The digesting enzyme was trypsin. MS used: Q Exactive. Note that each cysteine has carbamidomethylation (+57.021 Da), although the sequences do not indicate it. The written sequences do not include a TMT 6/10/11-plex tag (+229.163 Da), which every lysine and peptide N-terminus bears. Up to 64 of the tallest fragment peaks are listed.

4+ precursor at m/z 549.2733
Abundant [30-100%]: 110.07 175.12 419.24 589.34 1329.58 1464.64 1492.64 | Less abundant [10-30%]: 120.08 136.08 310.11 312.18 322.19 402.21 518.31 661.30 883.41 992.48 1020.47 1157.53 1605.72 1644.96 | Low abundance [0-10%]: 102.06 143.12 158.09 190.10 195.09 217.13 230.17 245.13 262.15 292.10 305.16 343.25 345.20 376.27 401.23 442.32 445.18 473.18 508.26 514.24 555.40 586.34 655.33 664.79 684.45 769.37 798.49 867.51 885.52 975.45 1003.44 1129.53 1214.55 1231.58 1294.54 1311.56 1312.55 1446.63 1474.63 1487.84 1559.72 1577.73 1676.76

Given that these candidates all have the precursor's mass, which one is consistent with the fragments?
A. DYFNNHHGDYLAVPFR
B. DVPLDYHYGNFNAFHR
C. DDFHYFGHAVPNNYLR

Choice A (DYFNNHHGDYLAVPFR). The matched b and y ions number 17 for A, 4 for B and 2 for C.

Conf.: 0.99
Ion assignments: imm(H) 110.07 | imm(F) 120.08 | imm(Y) 136.08 | y_1-NH3 158.09 | y_1 175.12 | internal HG 195.09 | internal PF-CO 217.13 | whole tag 230.17 | internal PF 245.13 | y_2-NH3 305.16 | internal HGD 310.11 | y_2 322.19 | b_1 345.20 | y_3-H2O 401.23 | y_3-NH3 402.21 | y_3 419.24 | internal HGDY 473.18 | b_2 508.26 | y_4 518.31 | y_5 589.34 | b_3 655.33 | b_4 769.37 | b_5 883.41 | a_6 992.48 | b_6-NH3 1003.44 | b_6 1020.47 | a_7 1129.53 | b_7 1157.53 | b_8 1214.55 | b_9-H2O 1311.56 | b_9-NH3 1312.55 | b_9 1329.58 | a_10 1464.64 | b_10-H2O 1474.63 | b_10 1492.64 | a_11 1577.73 | b_11 1605.72 | b_12 1676.76